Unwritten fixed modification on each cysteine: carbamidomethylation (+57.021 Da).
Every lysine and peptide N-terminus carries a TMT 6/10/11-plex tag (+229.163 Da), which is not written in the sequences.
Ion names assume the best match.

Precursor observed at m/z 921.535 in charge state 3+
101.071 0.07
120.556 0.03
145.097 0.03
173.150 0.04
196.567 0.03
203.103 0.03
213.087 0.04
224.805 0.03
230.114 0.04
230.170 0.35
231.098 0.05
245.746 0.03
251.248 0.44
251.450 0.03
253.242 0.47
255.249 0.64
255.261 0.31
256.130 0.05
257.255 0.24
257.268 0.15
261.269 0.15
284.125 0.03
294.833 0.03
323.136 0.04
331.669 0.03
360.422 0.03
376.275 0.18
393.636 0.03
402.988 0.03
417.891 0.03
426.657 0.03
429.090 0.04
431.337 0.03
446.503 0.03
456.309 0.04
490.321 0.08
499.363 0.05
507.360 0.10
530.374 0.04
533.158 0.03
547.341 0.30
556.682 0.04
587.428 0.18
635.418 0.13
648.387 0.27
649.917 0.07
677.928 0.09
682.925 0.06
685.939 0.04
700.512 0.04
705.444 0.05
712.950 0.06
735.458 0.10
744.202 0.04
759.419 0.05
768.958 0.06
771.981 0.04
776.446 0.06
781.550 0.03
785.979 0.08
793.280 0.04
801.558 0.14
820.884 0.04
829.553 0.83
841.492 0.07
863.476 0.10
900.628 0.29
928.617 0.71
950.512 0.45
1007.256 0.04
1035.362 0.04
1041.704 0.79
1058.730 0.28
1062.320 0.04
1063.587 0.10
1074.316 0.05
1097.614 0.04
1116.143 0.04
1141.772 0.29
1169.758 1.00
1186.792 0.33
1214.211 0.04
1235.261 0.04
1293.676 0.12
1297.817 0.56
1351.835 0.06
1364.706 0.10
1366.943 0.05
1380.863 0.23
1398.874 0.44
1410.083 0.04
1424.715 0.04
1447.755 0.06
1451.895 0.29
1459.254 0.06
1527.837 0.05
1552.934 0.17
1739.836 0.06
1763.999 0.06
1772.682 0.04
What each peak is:
101.071: immonium Q
203.103: int(TE-CO)
213.087: int(TE-H2O)
230.114: int(QT)
230.170: intact tag
231.098: int(TE)
376.275: y1
456.309: b4-NH3²⁺
490.321: y2
547.341: y3
587.428: b1
648.387: y4
700.512: b2
735.458: b9²⁺
759.419: y5-NH3
776.446: y5
785.979: b10²⁺
801.558: a3
829.553: b3
841.492: b11-H2O²⁺
863.476: y6
900.628: a4
928.617: b4
950.512: y7
1041.704: b5
1063.587: y8
1141.772: a6
1169.758: b6
1293.676: y10
1297.817: b7
1364.706: y11
1380.863: b8-H2O
1398.874: b8
1447.755: y12-H2O
1451.895: b9-H2O
1552.934: b10-H2O
Proposed peptide: KLEVLQQTATEISSQTGNK (very high, 99%)
Mods: only the fixed ones | Share of listed intensity explained: 61% | From protein: 2,4-dienoyl-CoA reductase [(3E)-enoyl-CoA-producing], mitochondrial (A0A3Q2GQQ0) | Organism: Cyprinodon variegatus | Precursor neutral mass: 2761.583 Da

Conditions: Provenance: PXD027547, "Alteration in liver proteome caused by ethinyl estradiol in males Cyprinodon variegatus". Sample origin: Cyprinodon variegatus. Sample conditions: run type: fraction series; material: liver; sex: male; TMT mix: 5 ethinyl estradiol 100 ng/L pools and 5 solvent control (DMSO) pools; time: 7 days exposure. Enzyme used for proteolysis: trypsin. The mass spectrometer used for acquisition was LTQ Orbitrap Elite.